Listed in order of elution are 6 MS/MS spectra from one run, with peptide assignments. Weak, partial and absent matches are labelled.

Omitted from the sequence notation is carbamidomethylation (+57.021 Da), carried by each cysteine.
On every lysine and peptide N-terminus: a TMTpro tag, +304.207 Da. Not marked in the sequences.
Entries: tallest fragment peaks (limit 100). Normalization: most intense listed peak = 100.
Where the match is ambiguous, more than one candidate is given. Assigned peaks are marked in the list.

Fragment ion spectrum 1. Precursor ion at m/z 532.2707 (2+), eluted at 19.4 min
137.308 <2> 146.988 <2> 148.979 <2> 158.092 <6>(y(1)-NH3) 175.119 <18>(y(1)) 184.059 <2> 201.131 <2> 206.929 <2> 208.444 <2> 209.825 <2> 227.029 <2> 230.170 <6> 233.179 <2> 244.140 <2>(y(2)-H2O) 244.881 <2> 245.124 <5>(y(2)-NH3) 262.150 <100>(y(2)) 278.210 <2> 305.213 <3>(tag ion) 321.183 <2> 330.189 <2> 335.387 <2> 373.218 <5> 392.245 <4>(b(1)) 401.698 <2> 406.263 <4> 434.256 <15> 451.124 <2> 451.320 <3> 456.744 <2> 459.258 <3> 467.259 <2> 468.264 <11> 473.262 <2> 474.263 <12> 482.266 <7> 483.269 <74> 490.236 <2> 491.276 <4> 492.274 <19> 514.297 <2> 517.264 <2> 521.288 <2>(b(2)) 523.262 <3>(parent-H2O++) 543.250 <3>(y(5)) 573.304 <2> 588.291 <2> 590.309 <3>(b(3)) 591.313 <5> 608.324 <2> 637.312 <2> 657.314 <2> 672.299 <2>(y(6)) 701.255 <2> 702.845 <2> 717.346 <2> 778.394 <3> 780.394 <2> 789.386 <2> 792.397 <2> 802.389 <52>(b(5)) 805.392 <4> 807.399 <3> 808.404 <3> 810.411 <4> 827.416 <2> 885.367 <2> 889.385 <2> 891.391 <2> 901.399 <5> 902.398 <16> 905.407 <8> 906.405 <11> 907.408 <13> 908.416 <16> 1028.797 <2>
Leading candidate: SES[-18.0106]PDSR
Match confidence: tentative
Other candidates: SESPD[-18.0106]SR - speculative

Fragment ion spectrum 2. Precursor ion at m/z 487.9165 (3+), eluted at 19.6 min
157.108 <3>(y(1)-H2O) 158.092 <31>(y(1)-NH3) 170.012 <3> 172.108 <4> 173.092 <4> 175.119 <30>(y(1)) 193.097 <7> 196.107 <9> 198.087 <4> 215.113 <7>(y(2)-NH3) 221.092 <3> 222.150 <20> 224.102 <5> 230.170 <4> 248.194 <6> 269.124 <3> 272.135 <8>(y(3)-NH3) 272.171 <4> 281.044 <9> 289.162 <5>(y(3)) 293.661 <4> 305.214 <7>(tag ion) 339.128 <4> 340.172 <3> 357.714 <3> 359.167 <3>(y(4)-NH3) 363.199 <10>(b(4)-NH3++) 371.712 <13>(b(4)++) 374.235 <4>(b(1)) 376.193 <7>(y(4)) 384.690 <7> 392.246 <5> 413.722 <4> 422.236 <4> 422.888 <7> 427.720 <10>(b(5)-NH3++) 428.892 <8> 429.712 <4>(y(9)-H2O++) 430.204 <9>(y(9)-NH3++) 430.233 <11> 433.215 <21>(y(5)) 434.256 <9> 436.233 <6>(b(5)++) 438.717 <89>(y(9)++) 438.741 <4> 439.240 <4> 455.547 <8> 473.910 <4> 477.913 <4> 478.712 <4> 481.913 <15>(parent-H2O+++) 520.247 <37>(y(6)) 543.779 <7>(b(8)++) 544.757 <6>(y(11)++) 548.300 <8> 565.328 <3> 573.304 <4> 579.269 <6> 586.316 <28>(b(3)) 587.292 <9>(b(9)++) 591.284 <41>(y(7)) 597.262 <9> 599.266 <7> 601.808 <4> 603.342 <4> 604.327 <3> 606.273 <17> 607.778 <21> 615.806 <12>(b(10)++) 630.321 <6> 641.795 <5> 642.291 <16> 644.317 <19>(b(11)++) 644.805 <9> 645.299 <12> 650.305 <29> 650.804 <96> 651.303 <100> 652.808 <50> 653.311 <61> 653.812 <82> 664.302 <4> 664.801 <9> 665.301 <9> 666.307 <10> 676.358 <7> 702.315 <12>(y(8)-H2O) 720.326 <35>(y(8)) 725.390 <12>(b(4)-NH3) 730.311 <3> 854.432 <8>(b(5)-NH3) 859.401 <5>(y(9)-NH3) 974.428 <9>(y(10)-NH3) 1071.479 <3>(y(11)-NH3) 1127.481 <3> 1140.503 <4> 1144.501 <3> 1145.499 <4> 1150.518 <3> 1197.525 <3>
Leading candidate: S[-18.0106]PDREASGSGGR
Match confidence: good
Chemical formula: C52[13C]7H97N19[15N]2O22
Bond coverage: 10 of 11
From protein: NF-kappa-B-activating protein (NKAP, Q8N5F7)

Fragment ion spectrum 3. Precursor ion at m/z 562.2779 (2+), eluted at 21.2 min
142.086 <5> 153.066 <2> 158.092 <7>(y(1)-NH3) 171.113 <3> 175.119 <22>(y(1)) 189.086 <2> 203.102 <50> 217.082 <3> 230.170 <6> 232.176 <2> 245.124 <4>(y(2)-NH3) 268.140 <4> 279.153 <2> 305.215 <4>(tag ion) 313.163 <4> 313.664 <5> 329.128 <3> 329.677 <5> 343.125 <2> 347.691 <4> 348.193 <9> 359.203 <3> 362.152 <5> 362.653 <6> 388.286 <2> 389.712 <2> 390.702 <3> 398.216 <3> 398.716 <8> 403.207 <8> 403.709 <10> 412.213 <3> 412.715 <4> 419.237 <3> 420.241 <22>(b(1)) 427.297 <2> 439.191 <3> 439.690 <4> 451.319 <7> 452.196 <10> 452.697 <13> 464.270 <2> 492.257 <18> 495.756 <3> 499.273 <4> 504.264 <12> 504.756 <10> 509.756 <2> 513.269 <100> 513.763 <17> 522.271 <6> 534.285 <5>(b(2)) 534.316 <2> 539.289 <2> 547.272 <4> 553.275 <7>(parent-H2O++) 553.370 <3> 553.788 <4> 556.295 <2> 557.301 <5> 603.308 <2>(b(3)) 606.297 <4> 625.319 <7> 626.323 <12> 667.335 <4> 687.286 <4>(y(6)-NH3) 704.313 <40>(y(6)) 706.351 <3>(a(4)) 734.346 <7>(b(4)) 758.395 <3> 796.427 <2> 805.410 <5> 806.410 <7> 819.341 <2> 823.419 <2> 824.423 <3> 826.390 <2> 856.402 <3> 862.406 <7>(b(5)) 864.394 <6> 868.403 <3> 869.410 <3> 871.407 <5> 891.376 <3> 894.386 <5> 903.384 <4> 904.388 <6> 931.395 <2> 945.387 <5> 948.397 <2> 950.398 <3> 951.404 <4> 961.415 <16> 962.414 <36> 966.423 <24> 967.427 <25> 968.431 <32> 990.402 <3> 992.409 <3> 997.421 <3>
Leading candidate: DNS[-18.0106]MQSR
Match confidence: good
Chemical formula: C38[13C]7H75N13[15N]2O16S
Bond coverage: 6 of 6
From protein: Tudor domain-containing protein 3 (TDRD3, Q9H7E2)

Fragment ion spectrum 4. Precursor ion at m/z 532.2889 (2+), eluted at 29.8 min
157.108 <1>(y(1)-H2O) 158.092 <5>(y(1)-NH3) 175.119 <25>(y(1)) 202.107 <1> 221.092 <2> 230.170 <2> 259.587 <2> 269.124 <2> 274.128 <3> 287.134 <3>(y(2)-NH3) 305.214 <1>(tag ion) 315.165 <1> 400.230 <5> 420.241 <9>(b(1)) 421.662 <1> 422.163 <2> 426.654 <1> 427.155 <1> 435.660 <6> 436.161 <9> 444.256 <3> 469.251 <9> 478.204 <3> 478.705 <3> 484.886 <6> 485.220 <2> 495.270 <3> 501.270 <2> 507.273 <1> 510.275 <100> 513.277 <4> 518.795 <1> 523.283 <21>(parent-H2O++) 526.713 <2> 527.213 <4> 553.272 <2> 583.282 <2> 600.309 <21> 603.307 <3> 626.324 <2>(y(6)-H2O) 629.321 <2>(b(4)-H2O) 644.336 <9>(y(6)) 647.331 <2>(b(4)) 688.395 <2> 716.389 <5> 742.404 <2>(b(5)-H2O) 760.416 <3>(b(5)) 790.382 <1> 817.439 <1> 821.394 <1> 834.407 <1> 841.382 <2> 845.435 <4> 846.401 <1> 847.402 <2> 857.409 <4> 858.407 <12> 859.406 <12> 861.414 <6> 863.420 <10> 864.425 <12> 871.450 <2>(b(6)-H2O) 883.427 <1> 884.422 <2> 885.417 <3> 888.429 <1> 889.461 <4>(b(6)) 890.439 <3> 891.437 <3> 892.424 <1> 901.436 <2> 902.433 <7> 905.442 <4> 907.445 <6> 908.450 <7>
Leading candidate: DTS[-18.0106]GLER
Match confidence: fair
Other candidates: DT[-18.0106]SGLER - speculative
From protein: Pinin (PNN, Q9H307)

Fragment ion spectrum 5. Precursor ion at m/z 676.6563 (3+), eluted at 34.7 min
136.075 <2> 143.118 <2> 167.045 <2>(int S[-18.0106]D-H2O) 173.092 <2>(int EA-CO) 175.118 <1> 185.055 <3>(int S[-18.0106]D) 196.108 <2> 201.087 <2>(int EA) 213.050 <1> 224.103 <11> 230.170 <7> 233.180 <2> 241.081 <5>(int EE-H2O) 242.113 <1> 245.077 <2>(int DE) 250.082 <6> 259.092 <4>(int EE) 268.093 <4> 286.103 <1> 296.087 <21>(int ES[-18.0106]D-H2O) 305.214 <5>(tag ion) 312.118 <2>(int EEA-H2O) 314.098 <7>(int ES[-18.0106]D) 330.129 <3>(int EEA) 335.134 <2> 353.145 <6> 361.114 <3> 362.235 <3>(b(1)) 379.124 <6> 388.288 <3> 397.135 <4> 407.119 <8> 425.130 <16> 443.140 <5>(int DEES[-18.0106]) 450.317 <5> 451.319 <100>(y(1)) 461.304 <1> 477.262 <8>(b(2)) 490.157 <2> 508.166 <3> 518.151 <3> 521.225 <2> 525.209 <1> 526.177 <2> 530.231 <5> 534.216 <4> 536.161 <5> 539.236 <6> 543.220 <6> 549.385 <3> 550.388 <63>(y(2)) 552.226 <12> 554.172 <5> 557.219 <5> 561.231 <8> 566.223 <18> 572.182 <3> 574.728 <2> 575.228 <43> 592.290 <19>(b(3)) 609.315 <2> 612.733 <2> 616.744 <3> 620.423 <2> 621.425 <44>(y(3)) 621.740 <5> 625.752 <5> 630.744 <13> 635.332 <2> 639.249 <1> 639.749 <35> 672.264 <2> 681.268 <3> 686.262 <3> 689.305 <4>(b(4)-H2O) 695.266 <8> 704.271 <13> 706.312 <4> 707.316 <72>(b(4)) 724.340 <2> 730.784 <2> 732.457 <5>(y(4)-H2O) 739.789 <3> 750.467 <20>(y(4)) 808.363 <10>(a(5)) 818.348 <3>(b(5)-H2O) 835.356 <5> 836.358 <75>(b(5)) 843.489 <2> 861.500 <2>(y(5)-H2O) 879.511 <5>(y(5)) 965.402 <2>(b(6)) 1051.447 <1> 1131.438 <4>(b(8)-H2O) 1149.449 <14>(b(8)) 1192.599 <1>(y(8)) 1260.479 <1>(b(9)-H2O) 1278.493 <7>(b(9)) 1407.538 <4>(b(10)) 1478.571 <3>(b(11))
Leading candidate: GDDDEES[-18.0106]DEEAVK
Match confidence: fair
Other candidates: GDDDEESD[-18.0106]EEAVK - speculative
From protein: U4/U6 small nuclear ribonucleoprotein Prp3 (PRPF3, O43395)

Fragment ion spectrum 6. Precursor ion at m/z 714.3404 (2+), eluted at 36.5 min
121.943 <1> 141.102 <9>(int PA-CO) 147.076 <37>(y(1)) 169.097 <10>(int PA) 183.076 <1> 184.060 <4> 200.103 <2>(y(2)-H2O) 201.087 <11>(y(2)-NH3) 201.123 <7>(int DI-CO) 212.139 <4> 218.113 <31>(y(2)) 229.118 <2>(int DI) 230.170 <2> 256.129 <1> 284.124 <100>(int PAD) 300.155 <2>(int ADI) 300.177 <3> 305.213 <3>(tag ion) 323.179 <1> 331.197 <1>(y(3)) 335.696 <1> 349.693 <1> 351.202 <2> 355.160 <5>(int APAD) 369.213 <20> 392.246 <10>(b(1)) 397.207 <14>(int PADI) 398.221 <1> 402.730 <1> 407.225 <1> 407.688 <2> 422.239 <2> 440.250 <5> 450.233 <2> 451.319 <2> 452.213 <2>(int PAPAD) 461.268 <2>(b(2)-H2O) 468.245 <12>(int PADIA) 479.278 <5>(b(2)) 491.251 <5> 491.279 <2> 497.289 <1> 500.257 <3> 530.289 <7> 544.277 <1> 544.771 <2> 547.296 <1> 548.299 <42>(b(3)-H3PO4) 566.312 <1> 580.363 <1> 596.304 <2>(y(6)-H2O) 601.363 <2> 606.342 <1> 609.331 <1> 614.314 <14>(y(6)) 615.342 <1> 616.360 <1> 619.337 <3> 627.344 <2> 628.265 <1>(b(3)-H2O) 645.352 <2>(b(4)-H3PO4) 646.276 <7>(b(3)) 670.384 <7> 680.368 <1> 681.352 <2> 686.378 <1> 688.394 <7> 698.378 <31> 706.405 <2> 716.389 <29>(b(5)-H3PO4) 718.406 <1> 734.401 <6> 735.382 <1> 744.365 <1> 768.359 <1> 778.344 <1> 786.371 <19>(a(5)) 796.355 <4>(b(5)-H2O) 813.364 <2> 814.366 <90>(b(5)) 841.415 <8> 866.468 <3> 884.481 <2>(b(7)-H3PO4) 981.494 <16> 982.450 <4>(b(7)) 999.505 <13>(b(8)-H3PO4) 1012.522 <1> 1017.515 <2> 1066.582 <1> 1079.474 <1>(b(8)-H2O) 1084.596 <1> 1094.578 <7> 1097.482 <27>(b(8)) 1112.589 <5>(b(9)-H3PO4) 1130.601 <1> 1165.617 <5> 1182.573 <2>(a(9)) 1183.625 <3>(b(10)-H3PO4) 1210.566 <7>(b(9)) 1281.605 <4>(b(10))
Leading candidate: SSS[+79.9663]PAPADIAQ
Match confidence: firm
Chemical formula: C51[13C]7H96N13[15N]2O24P
Bond coverage: 8 of 10
From protein: Ras GTPase-activating protein-binding protein 1 (G3BP1, Q13283)

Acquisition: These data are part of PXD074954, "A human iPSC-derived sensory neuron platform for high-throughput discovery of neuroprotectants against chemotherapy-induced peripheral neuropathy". Sample organism: Homo sapiens. Conditions of this sample: run type: fraction series; extract: Fe-NTA phosphopeptide enrichment; fraction: 17. The sample was digested using trypsin. Which instrument and fragmentation? Orbitrap Ascend and HCD.